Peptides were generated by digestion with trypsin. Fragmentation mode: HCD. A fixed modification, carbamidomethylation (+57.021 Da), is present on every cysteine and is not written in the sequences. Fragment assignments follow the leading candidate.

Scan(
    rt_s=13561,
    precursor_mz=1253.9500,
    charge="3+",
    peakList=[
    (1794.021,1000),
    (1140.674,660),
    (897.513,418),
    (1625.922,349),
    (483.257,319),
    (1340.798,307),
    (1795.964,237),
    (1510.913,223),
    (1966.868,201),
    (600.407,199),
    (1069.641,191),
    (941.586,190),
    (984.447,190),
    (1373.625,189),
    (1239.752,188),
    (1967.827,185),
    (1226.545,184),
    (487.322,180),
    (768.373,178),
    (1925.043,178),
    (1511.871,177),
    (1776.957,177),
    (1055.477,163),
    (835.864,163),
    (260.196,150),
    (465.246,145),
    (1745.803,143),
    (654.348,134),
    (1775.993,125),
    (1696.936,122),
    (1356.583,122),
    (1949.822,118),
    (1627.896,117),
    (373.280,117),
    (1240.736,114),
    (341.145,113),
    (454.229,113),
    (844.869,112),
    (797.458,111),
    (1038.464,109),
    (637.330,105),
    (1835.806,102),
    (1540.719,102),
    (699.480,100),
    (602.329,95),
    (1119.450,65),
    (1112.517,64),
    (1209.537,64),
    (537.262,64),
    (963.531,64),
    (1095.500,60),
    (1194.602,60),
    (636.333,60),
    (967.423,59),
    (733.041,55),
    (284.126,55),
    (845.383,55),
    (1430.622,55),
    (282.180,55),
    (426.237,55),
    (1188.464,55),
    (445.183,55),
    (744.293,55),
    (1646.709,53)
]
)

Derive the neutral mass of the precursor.
Result 3758.828 Da; calc: (m/z − 1.00728) × 3.

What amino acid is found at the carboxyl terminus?
Lysine (K)

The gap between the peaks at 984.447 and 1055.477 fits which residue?
gap=71.030; residue=alanine (A); residue mass=71.037

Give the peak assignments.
{"260.20": "y2", "282.18": "b3", "284.13": "internal PAN[+0.9840]", "341.15": "internal PAN[+0.9840]G", "373.28": "y3", "454.23": "internal PAN[+0.9840]GL", "465.25": "b5-H2O", "483.26": "b5", "487.32": "y4", "600.41": "y5", "637.33": "b7", "699.48": "y6", "768.37": "b8", "897.51": "y17 2+", "941.59": "y8", "967.42": "b10-NH3", "984.45": "b10", "1038.46": "b11-NH3", "1055.48": "b11", "1069.64": "y9", "1112.52": "b12", "1140.67": "y10", "1209.54": "b13-NH3", "1226.55": "b13", "1239.75": "y11", "1340.80": "y12", "1356.58": "b14-NH3", "1373.63": "b14", "1430.62": "b15", "1510.91": "y14", "1625.92": "y15", "1696.94": "y16", "1775.99": "y17-H2O", "1776.96": "y17-NH3", "1794.02": "y17", "1835.81": "b19", "1925.04": "y18", "1949.82": "b20-NH3", "1966.87": "b20"}

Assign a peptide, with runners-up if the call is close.
- APISNPGMSEAGNFGGNSFMPAN[+0.9840]GLTVAQNQVLNLIK: 0.99

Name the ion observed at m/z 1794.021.
It is y17 at m/z 1794.021: the last 17 residues (PANGLTVAQNQVLNLIK), charge 1+.

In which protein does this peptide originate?
Replication protein A 32 kDa subunit (RPA2, P15927), residues 181 to 217.

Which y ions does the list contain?
y2, y3, y4, y5, y6, y8, y9, y10, y11, y12, y14, y15, y16, y17 and y18.

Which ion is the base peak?
The peak at m/z 1794.021 comes from y17, that is, the last 17 residues (PANGLTVAQNQVLNLIK), charge 1+.